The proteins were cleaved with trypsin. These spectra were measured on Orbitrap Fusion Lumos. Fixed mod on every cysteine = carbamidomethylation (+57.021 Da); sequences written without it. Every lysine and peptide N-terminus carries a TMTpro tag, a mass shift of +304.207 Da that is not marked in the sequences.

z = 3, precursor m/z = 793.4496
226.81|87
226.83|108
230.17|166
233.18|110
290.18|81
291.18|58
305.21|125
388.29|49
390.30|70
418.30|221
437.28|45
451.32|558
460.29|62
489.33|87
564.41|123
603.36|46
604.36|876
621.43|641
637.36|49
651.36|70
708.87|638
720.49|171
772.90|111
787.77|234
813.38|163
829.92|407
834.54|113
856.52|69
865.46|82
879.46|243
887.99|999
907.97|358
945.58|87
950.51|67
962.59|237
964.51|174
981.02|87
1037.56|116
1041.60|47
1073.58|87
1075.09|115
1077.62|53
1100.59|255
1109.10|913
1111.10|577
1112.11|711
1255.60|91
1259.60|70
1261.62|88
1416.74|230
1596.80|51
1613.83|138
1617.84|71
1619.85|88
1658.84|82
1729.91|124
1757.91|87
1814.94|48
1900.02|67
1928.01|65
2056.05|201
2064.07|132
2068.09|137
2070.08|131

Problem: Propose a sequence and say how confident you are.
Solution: LADLRGQNEDQNVGIK [firm, 99%]

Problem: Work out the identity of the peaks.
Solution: y1+ = 451.32; y2+ = 564.41; y3+ = 621.43; y4+ = 720.49; y5+ = 834.54; y6+ = 962.59; y7+ = 1077.62; y13++ = 887.99; y15++ = 981.02; b1+ = 418.30; b2+ = 489.33; b3+ = 604.36; b5++ = 437.28; b9++ = 651.36; b10+ = 1416.74; b10++ = 708.87; b11++ = 772.90; b12+ = 1658.84; b12++ = 829.92; b13+ = 1757.91; b13++ = 879.46; b14+ = 1814.94; b14++ = 907.97; b15+ = 1928.01; b15++ = 964.51; b5-NH3+ = 856.52; b7-NH3+ = 1041.60; a1+ = 390.30; a13+ = 1729.91; a15+ = 1900.02; p-NH3+++ = 787.77; intact tag = 305.21

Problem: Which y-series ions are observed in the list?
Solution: y1, y2, y3, y4, y5, y6, y7, y13 and y15.

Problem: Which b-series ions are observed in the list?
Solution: b1, b2, b3, b5, b9, b10, b11, b12, b13, b14 and b15.

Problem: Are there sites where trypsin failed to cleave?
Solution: The sequence shows 1: after R5.

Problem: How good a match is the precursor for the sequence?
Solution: The error is +2.5 ppm, given a calculated m/z of 793.4476.